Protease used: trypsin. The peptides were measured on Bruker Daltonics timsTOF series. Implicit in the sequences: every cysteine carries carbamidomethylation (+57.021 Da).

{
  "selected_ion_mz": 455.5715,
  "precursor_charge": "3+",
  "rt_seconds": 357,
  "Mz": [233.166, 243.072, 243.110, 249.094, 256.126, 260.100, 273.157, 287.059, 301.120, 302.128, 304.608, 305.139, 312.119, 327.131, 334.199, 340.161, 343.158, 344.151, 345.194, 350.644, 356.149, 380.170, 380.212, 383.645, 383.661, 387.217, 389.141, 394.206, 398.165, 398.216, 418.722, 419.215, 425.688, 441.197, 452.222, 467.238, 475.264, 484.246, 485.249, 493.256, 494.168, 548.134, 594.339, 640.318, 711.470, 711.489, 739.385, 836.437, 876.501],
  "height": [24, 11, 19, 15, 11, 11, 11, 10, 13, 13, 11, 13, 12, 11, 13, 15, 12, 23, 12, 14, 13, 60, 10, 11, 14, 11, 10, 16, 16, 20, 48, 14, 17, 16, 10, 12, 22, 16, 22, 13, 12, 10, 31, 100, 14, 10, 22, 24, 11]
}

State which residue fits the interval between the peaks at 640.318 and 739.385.
A difference of 99.067 is observed; it matches valine (V), residue mass 99.068.

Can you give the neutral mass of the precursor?
M = (m/z − 1.00728) × 3 = 1363.693 Da.

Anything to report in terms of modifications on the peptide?
No modifications to list.

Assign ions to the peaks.
243.110 (y2); 380.170 (y3); 640.318 (y5); 739.385 (y6); 836.437 (y7); 418.722 (y7 2+); 475.264 (y8 2+); 312.119 (b3-NH3); 398.165 (b4-H2O); 398.216 (internal FIH); 485.249 (internal FIHS); 594.339 (internal PVFIH)

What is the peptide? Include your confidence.
AEQSLPVFIHSH, 0.99

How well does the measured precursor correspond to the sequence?
The mass error is +3.1 ppm, as the calculated m/z is 455.5701.

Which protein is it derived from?
Oxaloacetate decarboxylase subunit alpha (oadA, A0A2Z4RP85), residues 195 to 206; it is shared, with other genes numbering 10.

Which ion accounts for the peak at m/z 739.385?
You are looking at y6 at m/z 739.385, which corresponds to the last 6 residues (VFIHSH), charge 1+.

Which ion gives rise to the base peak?
It is y5 at m/z 640.318: the last 5 residues (FIHSH), charge 1+.